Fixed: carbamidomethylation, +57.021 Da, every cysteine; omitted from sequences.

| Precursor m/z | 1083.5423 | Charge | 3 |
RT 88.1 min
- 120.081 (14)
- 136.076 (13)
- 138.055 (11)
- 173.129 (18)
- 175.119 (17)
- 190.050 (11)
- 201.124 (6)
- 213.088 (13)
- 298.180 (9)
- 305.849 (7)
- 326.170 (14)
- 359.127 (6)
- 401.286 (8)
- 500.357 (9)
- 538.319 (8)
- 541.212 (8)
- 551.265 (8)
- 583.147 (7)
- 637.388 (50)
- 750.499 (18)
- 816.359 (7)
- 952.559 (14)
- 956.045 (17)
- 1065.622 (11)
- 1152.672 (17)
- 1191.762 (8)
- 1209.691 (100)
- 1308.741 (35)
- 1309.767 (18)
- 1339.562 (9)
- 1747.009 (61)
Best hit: SLSGQM[Oxidation]DVDENFYPDLLVGSLSDHIVLLR - high
Modified residues: oxidation on M6; Chemical formula: C143H226N36O48S; Calculated mass: 3247.6071 Da; Intensity explained: 61%; Backbone bonds with an ion: 10 of 28; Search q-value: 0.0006; Species: Homo sapiens; Precursor neutral mass: 3247.605 Da; Peptide ends: one end was not made by the enzyme; Order not fixed by the main ion series: S1-L2, S3-F12, P14-V18, S20-L21, S22-D23, H24-I25
Ion assignments:
mz,ion
1209.691,y11
1747.009,y16
173.129,a2
750.499,y6
175.119,y1
1152.672,y10
120.081,immonium F
326.170,internal-PDL
952.559,y8
213.088,internal-PD
136.076,immonium Y
500.357,y4
1339.562,b12
401.286,y3
816.359,b8-H2O
201.124,b2

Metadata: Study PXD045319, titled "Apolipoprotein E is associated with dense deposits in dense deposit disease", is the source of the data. Taxon: Homo sapiens. Experimental condition: material: laser-microdissected glomeruli (FFPE kidney biopsy). The enzyme used for digestion was trypsin.